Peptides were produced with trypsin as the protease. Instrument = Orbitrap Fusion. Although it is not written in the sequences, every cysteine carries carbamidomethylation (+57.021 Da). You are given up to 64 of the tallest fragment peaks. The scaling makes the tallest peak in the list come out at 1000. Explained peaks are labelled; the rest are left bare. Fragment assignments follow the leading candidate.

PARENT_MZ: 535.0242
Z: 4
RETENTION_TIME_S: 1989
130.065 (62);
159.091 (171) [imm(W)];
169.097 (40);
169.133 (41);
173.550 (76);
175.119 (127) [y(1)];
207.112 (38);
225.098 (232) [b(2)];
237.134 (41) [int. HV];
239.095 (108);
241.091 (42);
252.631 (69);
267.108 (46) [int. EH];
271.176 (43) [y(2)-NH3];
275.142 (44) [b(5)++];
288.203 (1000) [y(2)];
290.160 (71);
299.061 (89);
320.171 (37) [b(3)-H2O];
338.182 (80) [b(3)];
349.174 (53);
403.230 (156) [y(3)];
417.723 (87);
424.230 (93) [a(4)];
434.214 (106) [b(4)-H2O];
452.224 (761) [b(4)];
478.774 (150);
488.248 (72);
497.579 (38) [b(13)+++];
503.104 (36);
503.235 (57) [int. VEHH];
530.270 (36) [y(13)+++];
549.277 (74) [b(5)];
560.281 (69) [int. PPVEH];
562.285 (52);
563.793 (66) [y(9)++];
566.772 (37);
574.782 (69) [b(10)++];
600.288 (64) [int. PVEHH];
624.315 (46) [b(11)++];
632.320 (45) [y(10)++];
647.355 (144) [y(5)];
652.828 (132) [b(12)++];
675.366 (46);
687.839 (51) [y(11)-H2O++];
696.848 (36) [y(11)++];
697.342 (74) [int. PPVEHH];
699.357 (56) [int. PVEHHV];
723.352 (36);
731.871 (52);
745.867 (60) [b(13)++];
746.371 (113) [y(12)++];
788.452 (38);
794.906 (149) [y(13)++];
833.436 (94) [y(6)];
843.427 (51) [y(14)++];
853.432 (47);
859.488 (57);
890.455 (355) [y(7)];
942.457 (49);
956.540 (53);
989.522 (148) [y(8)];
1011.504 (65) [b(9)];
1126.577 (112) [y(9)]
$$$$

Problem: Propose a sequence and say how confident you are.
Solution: HSLNPPVEHHVGWIMDIR - confident

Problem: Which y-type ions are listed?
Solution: y1, y2, y3, y5, y6, y7, y8, y9, y10, y11, y12, y13 and y14.